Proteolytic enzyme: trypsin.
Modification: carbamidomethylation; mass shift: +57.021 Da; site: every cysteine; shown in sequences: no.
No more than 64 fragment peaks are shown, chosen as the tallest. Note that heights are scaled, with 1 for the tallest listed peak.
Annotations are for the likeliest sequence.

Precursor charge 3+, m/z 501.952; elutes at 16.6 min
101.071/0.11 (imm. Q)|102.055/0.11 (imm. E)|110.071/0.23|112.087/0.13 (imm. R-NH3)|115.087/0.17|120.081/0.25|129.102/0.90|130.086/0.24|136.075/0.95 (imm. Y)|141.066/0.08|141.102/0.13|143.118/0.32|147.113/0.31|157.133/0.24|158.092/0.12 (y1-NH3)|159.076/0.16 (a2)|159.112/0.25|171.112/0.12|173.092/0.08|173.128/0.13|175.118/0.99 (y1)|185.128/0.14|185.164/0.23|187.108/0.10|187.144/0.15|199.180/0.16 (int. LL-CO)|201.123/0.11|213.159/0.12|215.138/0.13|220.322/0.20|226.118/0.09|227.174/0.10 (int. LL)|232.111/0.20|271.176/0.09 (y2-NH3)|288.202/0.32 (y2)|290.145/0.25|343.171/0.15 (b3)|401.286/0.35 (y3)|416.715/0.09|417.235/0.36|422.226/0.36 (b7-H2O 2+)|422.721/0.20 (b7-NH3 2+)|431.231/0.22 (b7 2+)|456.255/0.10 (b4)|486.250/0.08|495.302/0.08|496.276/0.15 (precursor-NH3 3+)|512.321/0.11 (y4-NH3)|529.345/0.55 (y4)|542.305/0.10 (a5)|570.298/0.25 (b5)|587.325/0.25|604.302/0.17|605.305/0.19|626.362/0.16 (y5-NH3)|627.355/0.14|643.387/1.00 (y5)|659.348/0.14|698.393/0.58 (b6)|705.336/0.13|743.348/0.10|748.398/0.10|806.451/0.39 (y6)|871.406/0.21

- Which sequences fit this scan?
  GERINKYNQLLR - 99%

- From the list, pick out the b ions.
  b3, b4, b5, b6 and b7.

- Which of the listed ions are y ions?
  y1, y2, y3, y4, y5 and y6.

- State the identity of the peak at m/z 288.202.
  That's y2 at m/z 288.202, in other words the last 2 residues (LR), charge 1+.